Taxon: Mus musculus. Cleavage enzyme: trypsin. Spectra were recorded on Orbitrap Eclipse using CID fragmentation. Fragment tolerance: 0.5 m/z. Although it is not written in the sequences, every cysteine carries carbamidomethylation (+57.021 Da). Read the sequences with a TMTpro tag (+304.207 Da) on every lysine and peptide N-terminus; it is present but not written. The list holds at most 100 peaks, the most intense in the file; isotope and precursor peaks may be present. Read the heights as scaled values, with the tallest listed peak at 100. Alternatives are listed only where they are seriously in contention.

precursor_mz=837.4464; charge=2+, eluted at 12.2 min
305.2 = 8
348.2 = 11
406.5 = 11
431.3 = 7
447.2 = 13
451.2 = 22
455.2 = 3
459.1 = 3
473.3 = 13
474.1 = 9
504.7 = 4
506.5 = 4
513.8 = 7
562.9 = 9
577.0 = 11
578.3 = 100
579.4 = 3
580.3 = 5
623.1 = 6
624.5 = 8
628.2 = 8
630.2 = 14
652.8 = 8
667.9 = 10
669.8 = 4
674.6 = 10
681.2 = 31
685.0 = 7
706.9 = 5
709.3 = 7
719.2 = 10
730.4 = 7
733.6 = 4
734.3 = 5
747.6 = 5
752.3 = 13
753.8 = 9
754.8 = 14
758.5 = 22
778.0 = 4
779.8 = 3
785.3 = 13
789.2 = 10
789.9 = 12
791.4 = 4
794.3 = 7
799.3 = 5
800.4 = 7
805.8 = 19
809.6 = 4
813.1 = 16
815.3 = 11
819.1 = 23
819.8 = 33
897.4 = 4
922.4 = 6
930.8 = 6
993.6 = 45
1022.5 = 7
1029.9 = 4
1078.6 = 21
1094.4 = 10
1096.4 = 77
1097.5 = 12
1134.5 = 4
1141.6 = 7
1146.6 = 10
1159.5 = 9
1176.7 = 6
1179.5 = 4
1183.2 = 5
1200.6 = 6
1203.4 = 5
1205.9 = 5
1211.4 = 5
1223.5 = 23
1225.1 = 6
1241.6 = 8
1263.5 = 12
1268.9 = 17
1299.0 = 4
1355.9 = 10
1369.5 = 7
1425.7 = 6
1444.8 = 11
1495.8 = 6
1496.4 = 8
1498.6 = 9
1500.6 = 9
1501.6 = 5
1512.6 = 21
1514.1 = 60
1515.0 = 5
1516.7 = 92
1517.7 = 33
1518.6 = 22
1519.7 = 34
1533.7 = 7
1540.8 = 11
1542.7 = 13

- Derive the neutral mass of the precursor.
  Neutral mass = 2 × (m/z − 1.00728) = 1672.878 Da.

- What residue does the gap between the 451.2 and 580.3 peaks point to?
  Difference 129.1, in line with glutamate (E) (residue mass 129.0).

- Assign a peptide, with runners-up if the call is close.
  TGDESQATEK [near certain]

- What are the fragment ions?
  451.2: y1, 580.3: y2, 681.2: y3, 752.3: y4, 1096.4: y7, 578.3: b3, 794.3: b5, 922.4: b6, 993.6: b7, 1094.4: b8, 1223.5: b9, 734.3: y4-H2O, 579.4: b3 isotope, 1097.5: y7 isotope

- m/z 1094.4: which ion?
  Peak at m/z 1094.4, assigned b8: the first 8 residues (TGDESQAT), charge 1+.

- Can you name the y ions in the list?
  y1, y2, y3, y4 and y7.

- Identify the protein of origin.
  Afamin (Afm, O89020), residues 597 to 606.